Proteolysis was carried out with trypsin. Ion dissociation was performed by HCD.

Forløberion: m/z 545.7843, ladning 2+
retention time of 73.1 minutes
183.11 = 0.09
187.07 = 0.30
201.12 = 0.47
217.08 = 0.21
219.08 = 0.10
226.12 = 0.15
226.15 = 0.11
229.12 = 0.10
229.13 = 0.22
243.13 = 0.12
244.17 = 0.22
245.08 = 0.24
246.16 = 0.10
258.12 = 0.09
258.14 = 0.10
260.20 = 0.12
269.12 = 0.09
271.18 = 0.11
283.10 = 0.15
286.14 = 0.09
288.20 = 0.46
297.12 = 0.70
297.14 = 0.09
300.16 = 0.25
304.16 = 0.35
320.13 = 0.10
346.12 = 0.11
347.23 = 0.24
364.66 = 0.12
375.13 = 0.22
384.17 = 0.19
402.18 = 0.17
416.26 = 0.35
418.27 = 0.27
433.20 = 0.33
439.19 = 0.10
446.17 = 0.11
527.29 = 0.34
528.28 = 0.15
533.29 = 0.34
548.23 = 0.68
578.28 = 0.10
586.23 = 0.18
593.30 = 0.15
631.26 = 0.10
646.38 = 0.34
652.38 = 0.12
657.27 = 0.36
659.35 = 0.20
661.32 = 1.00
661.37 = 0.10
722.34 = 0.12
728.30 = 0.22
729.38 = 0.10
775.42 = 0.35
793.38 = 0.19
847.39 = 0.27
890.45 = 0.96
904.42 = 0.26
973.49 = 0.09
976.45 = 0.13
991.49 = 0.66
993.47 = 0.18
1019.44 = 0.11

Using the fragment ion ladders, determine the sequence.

Precursor: m/z 545.7843; charge: 2+; neutral mass: 1089.554 Da.

For the y series, read from the C-terminus and start from water plus a proton (19.018):
y2 260.20: +241.18 = perhaps K + L/I (order unknown)
y3 347.23: +87.03 = S
y4 418.27: +71.04 = A
y5 533.29: +115.02 = D
y6 646.38: +113.09 = L/I
y7 775.42: +129.04 = E
y8 890.45: +115.03 = D
y9 991.49: +101.04 = T
From the final y ion to the full peptide (MH+): 99.07 = V

Sequence with mass gaps: VTDELDAS<241.18>. Leu and Ile weigh the same, so both are written L.

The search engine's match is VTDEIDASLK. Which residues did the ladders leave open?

Gap 241.18 -> LK (241.179)
Total: 1089.555 Da calculated, 1089.554 Da from the precursor.

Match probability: 99%
Ion assignments: 183.11 b2-H2O, 201.12 b2, 258.14 y5-H2O++, 260.20 y2, 300.16 int(IDA), 346.12 int(TDE), 347.23 y3, 418.27 y4, 533.29 y5, 646.38 y6, 775.42 y7, 890.45 y8, 973.49 y9-H2O, 991.49 y9